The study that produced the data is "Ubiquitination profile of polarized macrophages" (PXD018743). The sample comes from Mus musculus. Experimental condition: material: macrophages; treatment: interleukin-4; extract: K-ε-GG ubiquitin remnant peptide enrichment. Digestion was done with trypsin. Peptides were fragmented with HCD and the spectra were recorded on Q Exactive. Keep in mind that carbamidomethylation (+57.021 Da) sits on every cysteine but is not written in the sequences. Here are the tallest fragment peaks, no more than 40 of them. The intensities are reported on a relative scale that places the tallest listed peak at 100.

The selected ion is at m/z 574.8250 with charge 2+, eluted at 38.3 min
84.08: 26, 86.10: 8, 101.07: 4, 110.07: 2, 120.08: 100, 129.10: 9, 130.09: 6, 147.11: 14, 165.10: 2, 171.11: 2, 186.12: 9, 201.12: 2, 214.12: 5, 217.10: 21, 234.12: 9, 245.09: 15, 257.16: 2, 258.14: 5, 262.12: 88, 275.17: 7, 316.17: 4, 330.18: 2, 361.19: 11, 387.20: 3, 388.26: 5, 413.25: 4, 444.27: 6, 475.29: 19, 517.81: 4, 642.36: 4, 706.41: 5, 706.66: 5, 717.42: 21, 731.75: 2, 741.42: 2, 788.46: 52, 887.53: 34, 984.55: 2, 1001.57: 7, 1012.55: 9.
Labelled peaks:
147.11,y1 +K
275.17,y2 +Q
388.26,y3 +L
475.29,y4 +S
717.42,y5 +K[GG]
788.46,y6 +A
887.53,y7 +V
444.27,y7^2+
1001.57,y8 +N
262.12,b2 +FN
361.19,b3 +V
129.10,y1-18
130.09,y1-17
257.16,y2-18
258.14,y2-17
984.55,y8-17
245.09,b2-17
234.12,a2
171.11,int. VA
186.12,int. NV-28
201.12,int. SL
214.12,int. NV
330.18,int. K[GG]S
413.25,int. VAK[GG]
84.08,immonium K-17
86.10,immonium L/I
101.07,immonium Q
120.08,immonium F
Interpretation: FNVAK[GG]SLQK
Match confidence: very high
Calculated monoisotopic mass: 1147.6350 Da; Mass error: +0.4 ppm; Cleavages seen: 8 of 8; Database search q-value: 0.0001; Residues the ladder does not order: none